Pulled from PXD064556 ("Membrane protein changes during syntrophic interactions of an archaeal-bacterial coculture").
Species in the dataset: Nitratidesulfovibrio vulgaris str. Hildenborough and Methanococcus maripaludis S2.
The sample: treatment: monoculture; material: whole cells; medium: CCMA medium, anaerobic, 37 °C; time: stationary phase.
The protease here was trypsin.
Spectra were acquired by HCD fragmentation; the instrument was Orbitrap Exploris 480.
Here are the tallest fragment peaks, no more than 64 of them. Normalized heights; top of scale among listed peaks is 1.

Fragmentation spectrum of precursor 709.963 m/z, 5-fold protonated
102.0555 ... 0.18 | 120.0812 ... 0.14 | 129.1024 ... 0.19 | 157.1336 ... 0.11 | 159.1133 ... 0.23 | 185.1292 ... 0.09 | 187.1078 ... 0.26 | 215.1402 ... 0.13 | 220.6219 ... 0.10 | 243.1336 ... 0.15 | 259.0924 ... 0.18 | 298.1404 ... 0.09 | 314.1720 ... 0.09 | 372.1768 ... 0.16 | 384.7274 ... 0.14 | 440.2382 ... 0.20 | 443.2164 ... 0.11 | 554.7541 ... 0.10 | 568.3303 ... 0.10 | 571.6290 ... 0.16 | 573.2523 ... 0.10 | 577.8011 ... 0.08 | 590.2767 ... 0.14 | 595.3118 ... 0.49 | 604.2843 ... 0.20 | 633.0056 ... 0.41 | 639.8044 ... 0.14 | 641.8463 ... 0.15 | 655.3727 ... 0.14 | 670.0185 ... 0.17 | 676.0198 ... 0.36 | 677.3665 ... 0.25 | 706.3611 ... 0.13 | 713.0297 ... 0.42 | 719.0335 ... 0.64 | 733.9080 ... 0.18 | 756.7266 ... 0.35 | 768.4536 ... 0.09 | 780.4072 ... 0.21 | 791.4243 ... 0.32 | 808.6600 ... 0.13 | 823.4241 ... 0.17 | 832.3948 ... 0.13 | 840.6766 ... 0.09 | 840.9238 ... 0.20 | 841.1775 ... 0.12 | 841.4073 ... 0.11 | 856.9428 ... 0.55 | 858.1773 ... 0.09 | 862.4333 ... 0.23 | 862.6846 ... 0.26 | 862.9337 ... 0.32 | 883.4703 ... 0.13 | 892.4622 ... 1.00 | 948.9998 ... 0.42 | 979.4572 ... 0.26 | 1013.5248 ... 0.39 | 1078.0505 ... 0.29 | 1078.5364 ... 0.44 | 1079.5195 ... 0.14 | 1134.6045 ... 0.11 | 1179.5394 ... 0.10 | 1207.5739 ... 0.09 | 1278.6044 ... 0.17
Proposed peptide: VSEDAAKMFVEALEEIAMDIAKEAADLSKHAGR
Certainty: 99%
Molecular formula: C152H249N41O52S2
Monoisotopic mass: 3544.7542 Da
Matched intensity: 79%
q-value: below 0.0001
From protein: Archaeal histone A (HMmA, Q6M085)
Residues: 21-53
Organism: Methanococcus maripaludis
Order taken from the database: V1-S2, E3-A6, K7-M8, E23-A25, H30-R33
Fragment ions:
102.06,imm(E)
120.08,imm(F)
157.13,int AL-CO
159.11,a2
185.13,int AL
187.11,b2
215.14,int LE-CO
220.62,y4++
243.13,int LE
259.09,int EE
298.14,b3-H2O
314.17,int EAL
372.18,int LEE
384.73,y7++
440.24,y4
443.22,int EALE
568.33,y5
571.63,y16+++
573.25,b6
577.80,y11++
595.31,y17+++
604.28,b11++
633.01,y18+++
639.80,b12++
641.85,y12++
655.37,y6
676.02,y19+++
677.37,y13++
706.36,precursor-H2O^5
719.03,y20+++
733.91,y14++
756.73,y21+++
768.45,y7
780.41,y22+++
791.42,y15++
823.42,y23+++
832.39,b8
856.94,y16++
883.47,y8
892.46,y17++
949.00,y18++
979.46,b9
1013.52,y19++
1078.05,y20++
1078.54,b10
1207.57,b11
1278.60,b12